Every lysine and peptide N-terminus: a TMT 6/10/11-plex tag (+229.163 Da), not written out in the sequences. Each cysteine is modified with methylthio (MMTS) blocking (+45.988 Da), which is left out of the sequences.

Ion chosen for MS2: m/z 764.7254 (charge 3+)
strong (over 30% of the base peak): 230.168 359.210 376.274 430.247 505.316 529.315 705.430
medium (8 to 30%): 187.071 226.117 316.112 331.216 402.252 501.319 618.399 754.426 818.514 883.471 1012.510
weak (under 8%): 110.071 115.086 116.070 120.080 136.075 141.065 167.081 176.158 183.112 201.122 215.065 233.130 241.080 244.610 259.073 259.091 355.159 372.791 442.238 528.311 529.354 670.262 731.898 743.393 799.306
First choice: EAVPQEEGEEM(ox)ISLEK (confidence 99%)
Mods: oxidation on M11
Precursor mass error: -2.8 ppm
Backbone bonds with an ion: 11 of 15
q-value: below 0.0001
Precursor neutral mass: 2291.154 Da
Residues the ladder does not order: P4-Q5, G8-M11
Matched peaks: [(529.315, "b3"), (430.247, "b2"), (705.430, "y4"), (230.168, "whole tag"), (505.316, "y2"), (376.274, "y1"), (359.210, "b1"), (618.399, "y3"), (818.514, "y5"), (226.117, "int PQ"), (754.426, "b5"), (402.252, "a2"), (501.319, "a3"), (1012.510, "b7"), (331.216, "a1"), (316.112, "int EEG"), (883.471, "b6"), (187.071, "int EG"), (355.159, "int PQE"), (241.080, "int EE-H2O"), (743.393, "prec-CH4SO(3+)"), (670.262, "int PQEEGE"), (259.091, "int EE"), (201.122, "int IS"), (183.112, "int IS-H2O")]

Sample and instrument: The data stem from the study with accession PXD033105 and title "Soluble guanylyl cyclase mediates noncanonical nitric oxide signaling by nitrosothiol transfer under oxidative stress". The study covers Mus musculus and Rattus norvegicus. Proteolytic enzyme: trypsin. Instrument for these spectra: Q Exactive HF.